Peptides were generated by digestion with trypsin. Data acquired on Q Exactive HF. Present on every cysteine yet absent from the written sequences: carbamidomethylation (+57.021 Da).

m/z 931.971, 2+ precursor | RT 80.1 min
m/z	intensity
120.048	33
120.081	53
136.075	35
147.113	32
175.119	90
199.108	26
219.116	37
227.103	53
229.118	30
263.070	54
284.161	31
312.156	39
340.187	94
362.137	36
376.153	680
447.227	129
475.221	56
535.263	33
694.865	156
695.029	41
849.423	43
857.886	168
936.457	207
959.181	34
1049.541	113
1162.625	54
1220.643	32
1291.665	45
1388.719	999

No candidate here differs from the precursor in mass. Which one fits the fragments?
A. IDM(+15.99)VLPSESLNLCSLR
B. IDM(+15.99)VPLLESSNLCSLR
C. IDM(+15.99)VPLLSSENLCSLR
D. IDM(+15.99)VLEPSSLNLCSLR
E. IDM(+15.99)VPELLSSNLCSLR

It's E: IDM(+15.99)VPELLSSNLCSLR. b and y ions matched to peaks: 7 for A, 10 for B, 8 for C, 8 for D and 12 for E.

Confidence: near certain
Annotated peaks: 175.12 [y1], 199.11 [int(PE-CO)], 227.10 [int(PE)], 229.12 [b2], 263.07 [int(DM(+15.99))], 312.16 [b3-CH4SO], 340.19 [int(PEL)], 362.14 [int(DM(+15.99)V)], 376.15 [b3], 447.23 [a4], 475.22 [b4], 535.26 [y4], 694.87 [y12++], 849.42 [y7], 936.46 [y8], 1049.54 [y9], 1162.63 [y10], 1291.67 [y11], 1388.72 [y12]